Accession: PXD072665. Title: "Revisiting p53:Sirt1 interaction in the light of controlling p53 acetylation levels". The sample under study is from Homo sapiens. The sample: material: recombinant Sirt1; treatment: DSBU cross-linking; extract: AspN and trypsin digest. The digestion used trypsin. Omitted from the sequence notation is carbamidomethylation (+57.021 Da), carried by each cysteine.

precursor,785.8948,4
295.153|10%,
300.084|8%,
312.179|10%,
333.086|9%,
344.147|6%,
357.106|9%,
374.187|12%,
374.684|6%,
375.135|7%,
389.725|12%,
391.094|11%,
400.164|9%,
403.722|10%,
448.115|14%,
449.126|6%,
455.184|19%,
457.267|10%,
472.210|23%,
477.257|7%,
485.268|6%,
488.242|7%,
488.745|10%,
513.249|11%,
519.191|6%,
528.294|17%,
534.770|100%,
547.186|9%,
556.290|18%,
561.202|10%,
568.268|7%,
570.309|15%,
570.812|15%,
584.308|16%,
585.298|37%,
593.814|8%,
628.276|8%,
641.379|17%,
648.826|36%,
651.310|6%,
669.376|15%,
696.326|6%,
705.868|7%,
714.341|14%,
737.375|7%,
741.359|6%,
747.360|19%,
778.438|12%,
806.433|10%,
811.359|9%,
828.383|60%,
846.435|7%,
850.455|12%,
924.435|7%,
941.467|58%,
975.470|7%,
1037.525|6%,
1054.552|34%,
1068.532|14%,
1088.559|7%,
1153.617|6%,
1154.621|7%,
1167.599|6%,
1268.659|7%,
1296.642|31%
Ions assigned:
312.18,y2
472.21,y3
585.30,y4
714.34,y5
828.38,y6
941.47,y7
1054.55,y8
1153.62,y9
1268.66,y10
696.33,b18^3
295.15,y2-NH3
455.18,y3-NH3
568.27,y4-NH3
811.36,y6-NH3
924.44,y7-NH3
1037.53,y8-NH3
556.29,b5-H2O
669.38,b6-H2O
806.43,b7-H2O
403.72,b7-H2O^2
477.26,b8-H2O^2
1068.53,b9-H2O
534.77,b9-H2O^2
1167.60,b10-H2O
584.31,b10-H2O^2
1296.64,b11-H2O
648.83,b11-H2O^2
333.09,internal GDC
344.15,internal DVE
375.14,internal CDV
391.09,internal DCD
400.16,internal HFD
448.12,internal GDCD
485.27,internal PHLH
513.25,internal LHFD
747.36,internal PHLHFD
1154.62,y9 iso1
Assignment: EPLPHLHFDVELLGDCDVIINELCHR (90%)
Mods: only the fixed ones
Elemental formula: C138H214N38O42S2
Calculated monoisotopic mass: 3139.5219 Da
Explained intensity: 73%
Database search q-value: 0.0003
Taxon: Homo sapiens